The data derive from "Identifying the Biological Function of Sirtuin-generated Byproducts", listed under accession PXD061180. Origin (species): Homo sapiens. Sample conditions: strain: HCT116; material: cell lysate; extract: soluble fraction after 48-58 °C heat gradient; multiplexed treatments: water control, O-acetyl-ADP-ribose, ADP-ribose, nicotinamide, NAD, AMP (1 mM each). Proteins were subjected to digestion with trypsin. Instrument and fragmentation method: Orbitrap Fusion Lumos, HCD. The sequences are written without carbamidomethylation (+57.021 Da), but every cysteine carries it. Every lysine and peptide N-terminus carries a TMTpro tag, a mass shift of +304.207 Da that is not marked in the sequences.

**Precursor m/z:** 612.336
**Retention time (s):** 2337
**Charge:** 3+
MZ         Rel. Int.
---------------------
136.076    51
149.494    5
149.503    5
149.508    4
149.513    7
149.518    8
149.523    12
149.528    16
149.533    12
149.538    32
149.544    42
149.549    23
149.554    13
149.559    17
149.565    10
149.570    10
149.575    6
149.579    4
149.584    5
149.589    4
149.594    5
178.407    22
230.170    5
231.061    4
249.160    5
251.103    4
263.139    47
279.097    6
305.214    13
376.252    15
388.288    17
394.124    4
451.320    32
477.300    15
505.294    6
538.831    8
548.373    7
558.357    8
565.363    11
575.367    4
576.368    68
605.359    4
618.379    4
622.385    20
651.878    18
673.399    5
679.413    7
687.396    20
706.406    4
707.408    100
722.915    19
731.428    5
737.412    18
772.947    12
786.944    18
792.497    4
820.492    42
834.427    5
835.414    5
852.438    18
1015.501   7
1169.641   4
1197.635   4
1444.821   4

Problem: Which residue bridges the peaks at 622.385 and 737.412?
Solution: Observed difference: 115.027. Matching residue: aspartate (D). Residue mass: 115.027.

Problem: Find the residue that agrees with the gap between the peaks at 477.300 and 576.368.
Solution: For a gap of 99.068, the match is valine (V), with residue mass 99.068.

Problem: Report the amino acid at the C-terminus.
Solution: K = lysine.

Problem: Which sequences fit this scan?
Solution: ATVMLYDDGNK [0.99]

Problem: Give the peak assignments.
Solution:
136.076,imm Y
231.061,internal-DD
251.103,internal-YD-CO
279.097,internal-YD
305.214,tag ion
376.252,b1
394.124,internal-YDD
451.320,y1
477.300,b2
548.373,a3
558.357,b3-H2O
565.363,y2
576.368,b3
605.359,y3-NH3
622.385,y3
679.413,a4
707.408,b4
737.412,y4
792.497,a5
820.492,b5
834.427,y5-H2O
835.414,y5-NH3
852.438,y5
1015.501,y6

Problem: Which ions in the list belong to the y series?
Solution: y1, y2, y3, y4, y5 and y6.

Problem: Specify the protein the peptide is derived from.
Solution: Vasodilator-stimulated phosphoprotein (VASP, P50552), residues 11 to 21.

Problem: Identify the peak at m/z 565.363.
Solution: The m/z 565.363 peak is y2, meaning the last 2 residues (NK), charge 1+.

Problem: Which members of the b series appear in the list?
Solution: b1, b2, b3, b4 and b5.